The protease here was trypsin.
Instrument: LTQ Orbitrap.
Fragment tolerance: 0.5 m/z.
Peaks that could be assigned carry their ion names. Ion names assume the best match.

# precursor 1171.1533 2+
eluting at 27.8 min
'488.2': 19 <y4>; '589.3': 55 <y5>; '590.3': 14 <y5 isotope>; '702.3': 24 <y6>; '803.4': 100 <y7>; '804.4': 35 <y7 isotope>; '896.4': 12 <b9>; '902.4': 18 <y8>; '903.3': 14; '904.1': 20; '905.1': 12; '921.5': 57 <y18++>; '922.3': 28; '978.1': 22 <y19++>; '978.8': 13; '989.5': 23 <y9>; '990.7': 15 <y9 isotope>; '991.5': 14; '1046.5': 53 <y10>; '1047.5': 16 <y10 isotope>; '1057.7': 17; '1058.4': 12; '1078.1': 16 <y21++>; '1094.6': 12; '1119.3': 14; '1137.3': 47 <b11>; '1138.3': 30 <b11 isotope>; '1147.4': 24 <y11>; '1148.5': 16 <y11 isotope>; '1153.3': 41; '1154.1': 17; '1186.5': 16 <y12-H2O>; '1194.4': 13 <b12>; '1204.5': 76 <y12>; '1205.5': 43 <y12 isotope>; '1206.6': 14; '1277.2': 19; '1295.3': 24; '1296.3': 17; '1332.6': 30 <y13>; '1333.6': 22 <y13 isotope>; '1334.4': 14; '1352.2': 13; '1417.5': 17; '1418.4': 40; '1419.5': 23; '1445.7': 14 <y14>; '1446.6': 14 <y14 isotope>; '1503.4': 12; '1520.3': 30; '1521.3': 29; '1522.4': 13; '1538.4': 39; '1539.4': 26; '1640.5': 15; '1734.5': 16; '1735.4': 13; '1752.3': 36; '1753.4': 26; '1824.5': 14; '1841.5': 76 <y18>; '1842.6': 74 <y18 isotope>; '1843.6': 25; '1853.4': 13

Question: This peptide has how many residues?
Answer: The peptide has 23 residues.

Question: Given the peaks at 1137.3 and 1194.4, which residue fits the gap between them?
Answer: For a gap of 57.1, the match is glycine (G), with residue mass 57.0.

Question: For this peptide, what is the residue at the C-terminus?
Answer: Arginine, symbol R.

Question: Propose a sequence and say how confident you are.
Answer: SVTVIPAEVLQGTGSVTLTEALR (prob. 0.99)

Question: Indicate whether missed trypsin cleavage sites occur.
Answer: Missed sites: 0.

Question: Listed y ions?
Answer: y4, y5, y6, y7, y8, y9, y10, y11, y12, y13, y14, y18, y19 and y21.

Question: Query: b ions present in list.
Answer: b9, b11 and b12.

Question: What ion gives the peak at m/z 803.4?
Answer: The signal at m/z 803.4 is annotated y7: the last 7 residues (TLTEALR), charge 1+.